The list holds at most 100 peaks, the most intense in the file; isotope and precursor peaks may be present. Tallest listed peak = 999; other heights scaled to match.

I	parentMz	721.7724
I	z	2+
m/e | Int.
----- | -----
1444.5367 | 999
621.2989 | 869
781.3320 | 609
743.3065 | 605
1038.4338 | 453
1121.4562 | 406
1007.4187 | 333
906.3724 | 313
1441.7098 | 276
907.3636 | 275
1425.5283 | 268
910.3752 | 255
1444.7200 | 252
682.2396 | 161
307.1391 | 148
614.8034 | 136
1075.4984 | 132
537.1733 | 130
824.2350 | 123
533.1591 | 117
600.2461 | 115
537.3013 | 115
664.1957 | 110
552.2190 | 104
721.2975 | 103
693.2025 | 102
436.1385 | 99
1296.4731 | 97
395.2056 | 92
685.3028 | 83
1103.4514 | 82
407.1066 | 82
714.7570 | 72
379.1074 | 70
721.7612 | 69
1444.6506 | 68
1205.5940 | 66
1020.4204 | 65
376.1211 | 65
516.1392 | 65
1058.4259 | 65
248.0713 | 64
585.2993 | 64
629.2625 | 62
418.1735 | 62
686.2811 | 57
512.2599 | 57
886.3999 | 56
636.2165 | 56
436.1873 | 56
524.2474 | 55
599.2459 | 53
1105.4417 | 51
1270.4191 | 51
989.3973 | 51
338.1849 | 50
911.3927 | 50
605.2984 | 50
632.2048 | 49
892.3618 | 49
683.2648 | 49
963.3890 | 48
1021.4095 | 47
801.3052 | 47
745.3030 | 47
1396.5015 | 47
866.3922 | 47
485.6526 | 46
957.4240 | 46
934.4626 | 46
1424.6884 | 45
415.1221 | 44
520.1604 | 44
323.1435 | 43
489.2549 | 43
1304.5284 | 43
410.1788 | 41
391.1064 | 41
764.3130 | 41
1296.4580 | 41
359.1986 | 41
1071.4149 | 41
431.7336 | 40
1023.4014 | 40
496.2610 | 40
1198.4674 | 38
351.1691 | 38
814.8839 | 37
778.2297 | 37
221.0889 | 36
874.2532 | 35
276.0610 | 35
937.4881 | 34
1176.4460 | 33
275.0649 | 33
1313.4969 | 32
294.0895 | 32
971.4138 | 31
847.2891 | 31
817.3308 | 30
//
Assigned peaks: y6 (743.3065) | y9 (1121.4562) | y8 (1007.4187) | y7 (906.3724) | b5-H2O (682.2396) | y2 (307.1391) | b4 (537.1733) | y9-H2O++ (552.2190) | b3 (436.1385) | y9-H2O (1103.4514) | y3-H2O (418.1735) | y5 (686.2811) | y3 (436.1873) | y4 (599.2459) | y8-H2O (989.3973) | b4-NH3 (520.1604) | b10 (1296.4580) | a2 (294.0895)
Best match: C(cys)VNTYGSYEC(cam)K 0.85; or none of these 0.15
Formula: C58H87N15O22S3
Monoisotopic mass: 1441.5312 Da
Precursor error: -0.7 ppm
Cleavages seen: 9 of 10
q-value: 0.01
Protein: Fibrillin-1 (FBN1, P35555)
Stretches of unproven order: C1-V2

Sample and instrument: The sample analysed here came from Homo sapiens. Tissue ground in liquid nitrogen, lysed in Triton X-100 buffer with protease inhibitors, acetone precipitated, trypsin digested, reduced and alkylated, desalted on Strata X SPE; Khib peptide enrichment for the modification analysis; timsTOF Pro LC-MS/MS. Protein digestion was performed with trypsin. The instrument used was timsTOF Pro. Where isotope peaks gave a fragment's charge, it was converted to its singly charged m/z.